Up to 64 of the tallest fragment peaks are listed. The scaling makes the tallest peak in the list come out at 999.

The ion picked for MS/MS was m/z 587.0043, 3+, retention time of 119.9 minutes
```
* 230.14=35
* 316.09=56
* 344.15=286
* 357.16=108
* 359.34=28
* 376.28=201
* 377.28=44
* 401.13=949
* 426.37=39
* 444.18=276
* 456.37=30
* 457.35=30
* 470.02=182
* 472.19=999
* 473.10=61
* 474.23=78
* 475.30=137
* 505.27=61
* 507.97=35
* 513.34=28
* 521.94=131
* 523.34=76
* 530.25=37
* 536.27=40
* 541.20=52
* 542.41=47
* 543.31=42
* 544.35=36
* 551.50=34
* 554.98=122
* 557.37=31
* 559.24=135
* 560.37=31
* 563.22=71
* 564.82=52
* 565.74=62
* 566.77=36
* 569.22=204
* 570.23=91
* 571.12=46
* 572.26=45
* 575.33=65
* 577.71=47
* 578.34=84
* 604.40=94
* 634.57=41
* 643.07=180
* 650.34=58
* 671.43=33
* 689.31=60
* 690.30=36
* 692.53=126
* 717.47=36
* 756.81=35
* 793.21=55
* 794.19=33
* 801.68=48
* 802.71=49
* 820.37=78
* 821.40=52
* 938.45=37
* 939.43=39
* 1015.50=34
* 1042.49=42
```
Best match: [+229.1629]-ALEQANGELEVK[+229.1629]
P(correct): 90%
Other possibilities: none found
Calculated monoisotopic mass: 1757.9929 Da | Matched intensity: 20% | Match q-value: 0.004 | Protein match: Keratin, type I cytoskeletal 19 (Krt19, P19001) | Location: 103-114 | Species: Mus musculus | Precursor neutral mass: 1757.991 Da
Ion assignments: y1 = 376.28, y2 = 475.30, y3 = 604.40, y4 = 717.47, b4 = 671.43, b8 = 1042.49, b8 2+ = 521.94, b9 2+ = 578.34, b10 2+ = 643.07, b11 2+ = 692.53, b9-H2O 2+ = 569.22, y1 iso1 = 377.28

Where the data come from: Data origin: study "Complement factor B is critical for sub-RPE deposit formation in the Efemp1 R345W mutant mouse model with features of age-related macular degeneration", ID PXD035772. Origin (species): Mus musculus. The sample was digested using trypsin. Instrument: Orbitrap Fusion Lumos (fragmentation by CID). Fragment masses are of low resolution, good to about 0.5 m/z.